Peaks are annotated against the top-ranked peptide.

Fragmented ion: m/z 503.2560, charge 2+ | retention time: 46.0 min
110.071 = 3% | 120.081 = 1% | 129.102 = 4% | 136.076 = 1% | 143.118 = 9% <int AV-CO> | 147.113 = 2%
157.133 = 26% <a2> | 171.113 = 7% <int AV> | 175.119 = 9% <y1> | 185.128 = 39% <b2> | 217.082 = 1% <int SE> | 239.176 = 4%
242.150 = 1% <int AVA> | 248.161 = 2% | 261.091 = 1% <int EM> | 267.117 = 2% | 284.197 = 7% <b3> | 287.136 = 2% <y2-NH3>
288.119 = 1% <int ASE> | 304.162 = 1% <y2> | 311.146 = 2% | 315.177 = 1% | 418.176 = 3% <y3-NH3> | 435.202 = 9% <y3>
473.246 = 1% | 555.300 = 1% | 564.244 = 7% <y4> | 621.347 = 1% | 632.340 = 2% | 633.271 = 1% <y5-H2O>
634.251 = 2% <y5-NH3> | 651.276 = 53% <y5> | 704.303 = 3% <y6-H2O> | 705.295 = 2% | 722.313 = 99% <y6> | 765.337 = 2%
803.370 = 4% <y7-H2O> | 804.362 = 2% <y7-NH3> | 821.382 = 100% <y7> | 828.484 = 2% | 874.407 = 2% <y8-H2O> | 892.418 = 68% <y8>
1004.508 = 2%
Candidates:
1) IAVASEMER (99%)
Modified residues: none; Mass error: +1.4 ppm; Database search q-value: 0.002; Neutral mass: 1004.497 Da; Order not shown by the fragments: none

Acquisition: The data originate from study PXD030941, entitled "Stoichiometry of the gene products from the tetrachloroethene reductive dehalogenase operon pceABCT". The proteins underwent trypsin digestion. What were the spectra measured on? Orbitrap Exploris 480.